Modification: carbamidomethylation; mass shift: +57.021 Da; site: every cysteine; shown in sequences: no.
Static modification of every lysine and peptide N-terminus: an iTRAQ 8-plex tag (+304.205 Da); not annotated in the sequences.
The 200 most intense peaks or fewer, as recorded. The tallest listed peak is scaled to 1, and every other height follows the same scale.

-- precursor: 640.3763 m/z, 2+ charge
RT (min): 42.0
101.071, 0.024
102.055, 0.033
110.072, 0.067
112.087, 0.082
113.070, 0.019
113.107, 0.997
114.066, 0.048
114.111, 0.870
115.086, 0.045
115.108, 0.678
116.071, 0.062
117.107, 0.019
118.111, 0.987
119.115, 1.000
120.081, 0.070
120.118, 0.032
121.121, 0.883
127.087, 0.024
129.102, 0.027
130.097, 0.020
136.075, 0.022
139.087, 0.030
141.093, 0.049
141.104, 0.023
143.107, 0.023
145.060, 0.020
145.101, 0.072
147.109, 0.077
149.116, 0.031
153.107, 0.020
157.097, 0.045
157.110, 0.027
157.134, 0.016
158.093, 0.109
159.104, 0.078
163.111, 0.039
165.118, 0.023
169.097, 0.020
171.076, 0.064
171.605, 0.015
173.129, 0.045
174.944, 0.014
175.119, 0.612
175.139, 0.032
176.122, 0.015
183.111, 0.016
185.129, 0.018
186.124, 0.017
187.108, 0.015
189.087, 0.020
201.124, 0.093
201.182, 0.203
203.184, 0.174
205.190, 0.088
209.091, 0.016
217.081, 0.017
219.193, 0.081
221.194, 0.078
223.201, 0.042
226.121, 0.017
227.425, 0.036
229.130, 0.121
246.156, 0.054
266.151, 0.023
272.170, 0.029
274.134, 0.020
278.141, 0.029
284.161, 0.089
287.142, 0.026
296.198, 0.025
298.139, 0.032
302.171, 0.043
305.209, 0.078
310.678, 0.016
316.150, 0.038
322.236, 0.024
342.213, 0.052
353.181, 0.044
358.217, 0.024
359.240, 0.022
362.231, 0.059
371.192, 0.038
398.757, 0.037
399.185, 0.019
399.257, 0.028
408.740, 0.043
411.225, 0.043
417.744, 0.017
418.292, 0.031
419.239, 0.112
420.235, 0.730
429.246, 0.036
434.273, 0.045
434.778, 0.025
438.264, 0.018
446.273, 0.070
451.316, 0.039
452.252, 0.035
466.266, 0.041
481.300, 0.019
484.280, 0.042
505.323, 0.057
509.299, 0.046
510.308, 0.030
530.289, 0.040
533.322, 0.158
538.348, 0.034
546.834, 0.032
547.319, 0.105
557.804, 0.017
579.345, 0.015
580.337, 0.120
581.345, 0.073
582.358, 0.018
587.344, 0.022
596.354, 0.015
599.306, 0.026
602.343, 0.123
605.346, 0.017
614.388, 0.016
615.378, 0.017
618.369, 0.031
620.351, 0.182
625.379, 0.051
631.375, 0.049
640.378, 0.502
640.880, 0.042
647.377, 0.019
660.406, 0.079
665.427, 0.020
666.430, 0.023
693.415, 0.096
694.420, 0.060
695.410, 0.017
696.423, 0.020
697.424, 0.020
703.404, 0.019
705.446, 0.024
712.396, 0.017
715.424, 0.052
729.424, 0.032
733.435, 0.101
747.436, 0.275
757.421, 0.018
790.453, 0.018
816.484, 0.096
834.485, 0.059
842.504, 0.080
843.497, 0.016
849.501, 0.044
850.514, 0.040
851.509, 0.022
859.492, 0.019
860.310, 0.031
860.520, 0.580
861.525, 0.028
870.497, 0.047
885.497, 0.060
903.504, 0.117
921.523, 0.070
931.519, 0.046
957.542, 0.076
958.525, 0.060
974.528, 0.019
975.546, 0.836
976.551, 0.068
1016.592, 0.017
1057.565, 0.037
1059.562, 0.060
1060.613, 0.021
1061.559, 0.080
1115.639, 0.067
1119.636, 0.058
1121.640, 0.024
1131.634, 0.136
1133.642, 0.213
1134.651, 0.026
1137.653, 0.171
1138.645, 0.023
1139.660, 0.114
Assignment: DISLTSLAR
ID confidence: very strong
Mods: only the fixed ones
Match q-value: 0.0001
Residues the ladder does not order: none
Matched peaks: 112.087 imm. R-NH3, 113.107 reporter ion, 114.111 reporter ion, 115.108 reporter ion, 117.107 reporter ion, 118.111 reporter ion, 119.115 reporter ion, 120.118 reporter ion, 121.121 reporter ion, 157.110 y1-H2O, 157.134 internal LA-CO, 158.093 y1-NH3, 171.076 internal TS-H2O, 173.129 internal IS-CO, 175.119 y1, 176.122 y1 13C, 183.111 internal IS-H2O, 185.129 internal LA, 189.087 internal TS, 201.124 internal IS, 229.130 y2-NH3, 246.156 y2, 284.161 internal SLT-H2O, 302.171 internal SLT, 342.213 y3-NH3, 359.240 y3, 420.235 b1, 429.246 y4-NH3, 446.273 y4, 505.323 a2, 530.289 y5-NH3, 533.322 b2, 547.319 y5, 602.343 b3-H2O, 620.351 b3, 631.375 p-H2O^2, 640.378 p^2, 640.880 p^2 13C, 660.406 y6, 705.446 a4, 715.424 b4-H2O, 729.424 y7-H2O, 733.435 b4, 747.436 y7, 816.484 b5-H2O, 834.485 b5, 842.504 y8-H2O, 843.497 y8-NH3, 860.520 y8, 861.525 y8 13C, 903.504 b6-H2O, 921.523 b6, 1016.592 b7-H2O

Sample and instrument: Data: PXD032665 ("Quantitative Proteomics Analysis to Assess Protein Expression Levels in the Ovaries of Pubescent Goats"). This sample is of Capra hircus origin. Conditions of this sample: strain: Anhui white goat; material: ovary; itraq mix: prepubertal and pubertal ovaries. The protein sample was treated with trypsin for digestion. Spectrometer: Q Exactive HF.